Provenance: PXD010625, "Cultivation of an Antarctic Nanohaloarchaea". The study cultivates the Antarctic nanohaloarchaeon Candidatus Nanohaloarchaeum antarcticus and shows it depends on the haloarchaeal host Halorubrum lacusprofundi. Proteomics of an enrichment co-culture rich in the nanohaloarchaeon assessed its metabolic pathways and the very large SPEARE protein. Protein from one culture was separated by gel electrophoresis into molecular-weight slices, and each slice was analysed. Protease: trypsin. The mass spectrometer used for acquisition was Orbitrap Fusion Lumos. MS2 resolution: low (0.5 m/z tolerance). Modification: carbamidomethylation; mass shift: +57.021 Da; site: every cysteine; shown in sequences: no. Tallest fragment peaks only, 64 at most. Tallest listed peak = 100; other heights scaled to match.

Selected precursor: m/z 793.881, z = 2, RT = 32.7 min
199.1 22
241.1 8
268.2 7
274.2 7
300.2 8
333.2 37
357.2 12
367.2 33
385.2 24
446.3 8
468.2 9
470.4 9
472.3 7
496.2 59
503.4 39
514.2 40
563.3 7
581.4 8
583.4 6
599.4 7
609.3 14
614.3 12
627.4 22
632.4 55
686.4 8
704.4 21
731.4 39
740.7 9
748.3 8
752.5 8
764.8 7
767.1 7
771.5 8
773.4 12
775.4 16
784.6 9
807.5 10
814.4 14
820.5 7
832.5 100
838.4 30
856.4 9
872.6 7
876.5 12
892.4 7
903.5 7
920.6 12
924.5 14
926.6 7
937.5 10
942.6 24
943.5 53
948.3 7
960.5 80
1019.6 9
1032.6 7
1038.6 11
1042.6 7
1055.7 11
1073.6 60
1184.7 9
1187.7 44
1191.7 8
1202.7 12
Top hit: [Gln->pyro-Glu]-QEGSELQTVEGIGEK
Posterior probability: 0.99
Modifications: cyclisation to pyroglutamate on the N-terminus | Monoisotopic mass: 1585.7471 Da | Backbone bonds with an ion: 10 of 14 | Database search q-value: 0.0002 | Residues the ladder does not order: Q1-E2, G3-S4, G13-K15
Fragment assignments: 241.1: b2; 333.2: y3; 357.2: a4; 367.2: b4-H2O; 385.2: b4; 446.3: y4; 496.2: b5-H2O; 503.4: y5; 514.2: b5; 599.4: a6; 609.3: b6-H2O; 614.3: y6-H2O; 627.4: b6; 632.4: y6; 731.4: y7; 814.4: y8-H2O; 832.5: y8; 838.4: b8-H2O; 856.4: b8; 937.5: b9-H2O; 942.6: y9-H2O; 943.5: y9-NH3; 960.5: y9; 1055.7: y10-H2O; 1073.6: y10; 1184.7: y11-H2O; 1202.7: y11